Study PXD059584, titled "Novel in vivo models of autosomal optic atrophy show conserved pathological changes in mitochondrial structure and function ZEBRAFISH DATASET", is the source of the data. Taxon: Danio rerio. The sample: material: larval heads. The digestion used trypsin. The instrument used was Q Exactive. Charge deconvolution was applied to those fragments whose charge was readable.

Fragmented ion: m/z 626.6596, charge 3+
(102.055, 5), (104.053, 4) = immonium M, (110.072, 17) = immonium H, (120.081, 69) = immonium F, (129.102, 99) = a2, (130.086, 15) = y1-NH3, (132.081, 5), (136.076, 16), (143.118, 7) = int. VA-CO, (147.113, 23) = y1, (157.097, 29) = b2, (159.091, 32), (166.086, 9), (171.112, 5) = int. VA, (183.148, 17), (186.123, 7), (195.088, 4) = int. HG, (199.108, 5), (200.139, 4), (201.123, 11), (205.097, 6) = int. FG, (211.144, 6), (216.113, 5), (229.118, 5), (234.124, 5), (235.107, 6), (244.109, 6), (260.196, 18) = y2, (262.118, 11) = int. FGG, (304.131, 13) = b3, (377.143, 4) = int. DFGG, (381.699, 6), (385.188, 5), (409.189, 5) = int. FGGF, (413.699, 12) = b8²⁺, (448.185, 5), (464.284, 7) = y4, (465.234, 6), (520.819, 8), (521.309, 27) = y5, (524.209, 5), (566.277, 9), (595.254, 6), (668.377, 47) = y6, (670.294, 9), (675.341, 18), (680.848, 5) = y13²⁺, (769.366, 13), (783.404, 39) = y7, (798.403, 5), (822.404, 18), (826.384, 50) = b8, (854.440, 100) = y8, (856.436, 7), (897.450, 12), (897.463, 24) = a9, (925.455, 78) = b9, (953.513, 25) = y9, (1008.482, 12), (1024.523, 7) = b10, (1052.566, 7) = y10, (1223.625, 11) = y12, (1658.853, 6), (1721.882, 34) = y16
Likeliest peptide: GVM[Oxidation]LTHGNVVADFGGFLK
Conf.: very high
Modified residues: oxidation on M3; Formula: C85H132N22O24S; Explained intensity: 73%; Bond coverage: 13 of 17; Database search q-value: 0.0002; Observed mass: 1876.957 Da